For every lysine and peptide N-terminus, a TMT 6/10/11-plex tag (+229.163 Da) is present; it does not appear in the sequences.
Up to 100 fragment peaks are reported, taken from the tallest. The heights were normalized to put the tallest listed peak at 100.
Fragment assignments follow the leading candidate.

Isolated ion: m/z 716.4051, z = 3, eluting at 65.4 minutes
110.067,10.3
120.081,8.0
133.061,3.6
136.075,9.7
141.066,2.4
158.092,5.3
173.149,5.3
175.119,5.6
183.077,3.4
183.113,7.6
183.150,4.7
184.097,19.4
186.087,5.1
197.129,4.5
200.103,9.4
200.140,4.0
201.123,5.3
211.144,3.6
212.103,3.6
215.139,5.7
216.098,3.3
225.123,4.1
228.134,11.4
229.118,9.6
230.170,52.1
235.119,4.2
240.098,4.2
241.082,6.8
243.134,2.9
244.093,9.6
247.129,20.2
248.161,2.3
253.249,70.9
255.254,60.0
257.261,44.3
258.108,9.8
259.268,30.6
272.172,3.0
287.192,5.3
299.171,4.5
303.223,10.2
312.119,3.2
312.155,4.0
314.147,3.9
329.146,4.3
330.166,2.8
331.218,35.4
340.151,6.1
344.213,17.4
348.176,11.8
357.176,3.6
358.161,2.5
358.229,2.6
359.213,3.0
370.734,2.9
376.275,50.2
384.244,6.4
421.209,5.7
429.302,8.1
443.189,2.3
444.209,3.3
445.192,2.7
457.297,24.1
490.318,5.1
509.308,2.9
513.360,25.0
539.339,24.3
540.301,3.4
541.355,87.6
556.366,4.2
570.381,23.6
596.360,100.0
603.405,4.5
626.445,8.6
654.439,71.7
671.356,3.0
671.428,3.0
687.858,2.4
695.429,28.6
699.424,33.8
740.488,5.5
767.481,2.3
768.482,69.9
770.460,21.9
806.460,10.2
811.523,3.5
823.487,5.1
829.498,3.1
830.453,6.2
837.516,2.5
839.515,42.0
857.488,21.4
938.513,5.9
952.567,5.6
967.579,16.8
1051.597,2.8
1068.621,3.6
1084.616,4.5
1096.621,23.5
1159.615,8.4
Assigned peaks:
* 136.08 = imm(Y)
* 158.09 = internal-NA-CO
* 183.15 = internal-PI-CO
* 186.09 = internal-NA
* 200.10 = internal-AQ
* 200.14 = internal-LN-CO
* 201.12 = internal-LD-CO
* 211.14 = internal-PI
* 215.14 = internal-EL-CO
* 216.10 = internal-DQ-CO
* 225.12 = internal-EL-H2O
* 228.13 = internal-LN
* 229.12 = internal-LD
* 230.17 = intact tag
* 240.10 = internal-QE-H2O
* 243.13 = internal-EL
* 244.09 = internal-DQ
* 258.11 = internal-QE
* 299.17 = internal-LNA
* 303.22 = a1
* 314.15 = internal-NAQ
* 329.15 = internal-AQE
* 331.22 = b1
* 340.15 = internal-ELD-H2O
* 357.18 = internal-LDQ
* 358.16 = internal-ELD
* 376.28 = y1
* 443.19 = internal-NAQE
* 509.31 = internal-PILNA
* 513.36 = a3
* 539.34 = y2
* 541.36 = b3
* 596.36 = y3
* 626.45 = a4
* 654.44 = b4
* 695.43 = y4
* 740.49 = a5
* 768.48 = b5
* 806.46 = y5-NH3
* 811.52 = a6
* 823.49 = y5
* 839.52 = b6
* 938.51 = y6
* 967.58 = b7
* 1051.60 = y7
* 1068.62 = a8
* 1096.62 = b8
Peptide candidates: {"TPILNAQELDQVGYK": 0.90}
Formula: C91[13C]8H161N21[15N]2O29
Mass error: -4.9 ppm
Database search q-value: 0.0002
Protein: Isocitrate lyase (KIW84_036285, A0A9D4Y472)
Protein positions: 227-241
Neutral mass: 2146.193 Da
Residues whose order the peaks leave open: P2-I3

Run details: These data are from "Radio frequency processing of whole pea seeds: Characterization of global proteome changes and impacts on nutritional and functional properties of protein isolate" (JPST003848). In terms of species, the sample is from Lathyrus oleraceus subsp. oleraceus. Sample conditions: material: seed protein isolate. The digestion used trypsin. The instrument in this experiment was Q Exactive.